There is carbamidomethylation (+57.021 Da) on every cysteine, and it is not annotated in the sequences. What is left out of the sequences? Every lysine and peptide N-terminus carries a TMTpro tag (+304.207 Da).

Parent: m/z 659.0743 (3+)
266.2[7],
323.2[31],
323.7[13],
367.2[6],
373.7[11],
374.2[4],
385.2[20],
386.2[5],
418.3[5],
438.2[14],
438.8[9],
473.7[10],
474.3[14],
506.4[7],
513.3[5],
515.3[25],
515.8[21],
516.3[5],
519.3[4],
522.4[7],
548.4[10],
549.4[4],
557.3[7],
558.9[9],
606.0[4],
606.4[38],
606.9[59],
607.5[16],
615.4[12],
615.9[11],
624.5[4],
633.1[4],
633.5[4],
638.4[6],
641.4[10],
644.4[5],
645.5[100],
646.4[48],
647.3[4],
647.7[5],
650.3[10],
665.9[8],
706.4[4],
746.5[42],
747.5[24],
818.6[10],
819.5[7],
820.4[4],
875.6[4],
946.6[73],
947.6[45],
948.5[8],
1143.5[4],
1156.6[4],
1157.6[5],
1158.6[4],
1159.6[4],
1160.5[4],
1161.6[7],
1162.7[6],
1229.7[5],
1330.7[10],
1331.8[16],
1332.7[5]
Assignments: y2 +PK (548.4); y3 +P (645.5); y3^2 (323.2); y4 +T (746.5); y4^2 (373.7); y7^2 +PSV (515.3); y9 +GA (1157.6); b1 +L (418.3); b2 +T (519.3); b5 +TVV (818.6); b6 +G (875.6); b7 +A (946.6); b7^2 (474.3); b8^2 +P (522.4); b10 +SV (1229.7); b10^2 (615.4); b11 +T (1330.7); b11^2 (665.9); y7-H2O^2 (506.4); b10-H2O^2 (606.4); y2 isotope (549.4); y3 isotope (646.4); y4 isotope (747.5); b7 isotope (947.6)
Peptide: LTTVVGAPSVTPPK
P(correct): 99%
Mods: only the fixed ones | Monoisotopic mass: 1974.2011 Da | Precursor mass error: +0.0 ppm | Intensity explained: 60% | Bonds covered: 9 of 13 | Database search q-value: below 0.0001 | Precursor neutral mass: 1974.201 Da | Residues whose order the peaks leave open: T3-V5, S9-V10, P13-K14

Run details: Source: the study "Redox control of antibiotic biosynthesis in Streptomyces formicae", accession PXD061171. organism=Streptomyces formicae. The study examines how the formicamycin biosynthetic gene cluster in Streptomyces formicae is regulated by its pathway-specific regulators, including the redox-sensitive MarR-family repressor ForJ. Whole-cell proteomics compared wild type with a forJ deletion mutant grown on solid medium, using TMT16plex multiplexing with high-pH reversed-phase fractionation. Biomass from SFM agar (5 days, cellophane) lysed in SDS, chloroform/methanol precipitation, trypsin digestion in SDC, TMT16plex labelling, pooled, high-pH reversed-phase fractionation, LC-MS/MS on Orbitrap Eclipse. The peptides result from digestion with trypsin. These are CID spectra acquired on Orbitrap Eclipse. Fragment masses are of low resolution, good to about 0.5 m/z.